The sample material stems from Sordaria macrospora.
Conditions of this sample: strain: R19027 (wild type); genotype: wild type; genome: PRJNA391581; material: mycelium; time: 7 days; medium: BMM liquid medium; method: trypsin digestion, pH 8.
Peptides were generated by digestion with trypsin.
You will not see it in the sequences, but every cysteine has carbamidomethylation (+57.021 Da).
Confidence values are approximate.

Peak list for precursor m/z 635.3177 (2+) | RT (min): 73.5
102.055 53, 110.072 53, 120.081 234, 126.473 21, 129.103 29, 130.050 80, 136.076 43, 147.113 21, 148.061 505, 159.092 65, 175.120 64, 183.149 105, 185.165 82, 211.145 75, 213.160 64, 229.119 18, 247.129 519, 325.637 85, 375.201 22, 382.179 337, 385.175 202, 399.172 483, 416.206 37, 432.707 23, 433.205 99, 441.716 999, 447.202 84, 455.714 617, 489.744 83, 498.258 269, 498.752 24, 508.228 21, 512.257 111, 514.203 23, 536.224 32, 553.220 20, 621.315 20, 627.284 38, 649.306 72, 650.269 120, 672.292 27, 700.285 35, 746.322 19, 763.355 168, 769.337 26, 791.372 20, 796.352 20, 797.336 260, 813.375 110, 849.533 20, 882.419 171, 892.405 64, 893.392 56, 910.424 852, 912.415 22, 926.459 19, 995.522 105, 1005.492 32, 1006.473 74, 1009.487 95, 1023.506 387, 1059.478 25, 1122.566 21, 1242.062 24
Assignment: LPWDHNFLVE [almost certain, 99%]
Elemental formula: C61H84N14O16 | Theoretical neutral mass: 1268.6190 Da | Mass error: +1.5 ppm | Share of listed intensity explained: 62% | Backbone bonds with an ion: 7 of 9 | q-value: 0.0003 | Specificity: one end was not made by the enzyme | Order not shown by the fragments: L1-P2, W3-D4
Explained peaks: 148.061 y1 | 247.129 y2 | 621.315 y5 | 1059.478 y8 | 211.145 b2 | 512.257 b4 | 649.306 b5 | 763.355 b6 | 382.179 b6++ | 910.424 b7 | 455.714 b7++ | 1023.506 b8 | 1122.566 b9 | 130.050 y1-H2O | 229.119 y2-H2O | 746.322 b6-NH3 | 892.405 b7-H2O | 893.392 b7-NH3 | 447.202 b7-NH3++ | 1005.492 b8-H2O | 1006.473 b8-NH3 | 183.149 a2 | 185.165 internal LV-CO | 213.160 internal LV | 375.201 internal NFL | 514.203 internal DHNF | 536.224 internal PWDH | 650.269 internal PWDHN | 797.336 internal PWDHNF | 102.055 imm. E | 110.072 imm. H | 120.081 imm. F | 159.092 imm. W